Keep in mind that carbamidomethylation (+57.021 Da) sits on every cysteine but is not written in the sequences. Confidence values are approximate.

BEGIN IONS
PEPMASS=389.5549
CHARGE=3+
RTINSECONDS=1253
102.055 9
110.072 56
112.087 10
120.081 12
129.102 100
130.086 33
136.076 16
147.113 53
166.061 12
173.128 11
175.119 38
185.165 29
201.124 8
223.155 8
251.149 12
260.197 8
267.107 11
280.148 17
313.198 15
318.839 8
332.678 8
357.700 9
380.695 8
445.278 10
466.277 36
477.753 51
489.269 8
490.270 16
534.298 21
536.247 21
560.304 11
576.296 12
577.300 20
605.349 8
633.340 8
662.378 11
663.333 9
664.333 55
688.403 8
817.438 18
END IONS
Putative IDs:
#1 VIHEKDGQIK [0.99]
Modifications: none
Monoisotopic mass: 1165.6455 Da
Mass error: -2.3 ppm
Explained intensity: 51%
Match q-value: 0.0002
Protein's organism: Mus musculus
Order not fixed by the main ion series: G7-Q8
Marked peaks: 147.113 y1; 260.197 y2; 445.278 y4; 560.304 y5; 688.403 y6; 817.438 y7; 477.753 y8++; 318.839 y8+++; 534.298 y9++; 129.102 y1-H2O; 130.086 y1-NH3; 185.165 a2; 102.055 immonium E; 110.072 immonium H

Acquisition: Species sampled: Mus musculus. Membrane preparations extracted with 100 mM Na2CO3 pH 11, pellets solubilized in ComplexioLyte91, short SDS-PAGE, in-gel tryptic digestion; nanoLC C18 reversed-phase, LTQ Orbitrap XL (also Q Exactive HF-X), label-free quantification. Sample conditions: genotype: wild type; material: spleen; extract: integral membrane fraction (carbonate-extracted); time: adult. For digestion, trypsin was used.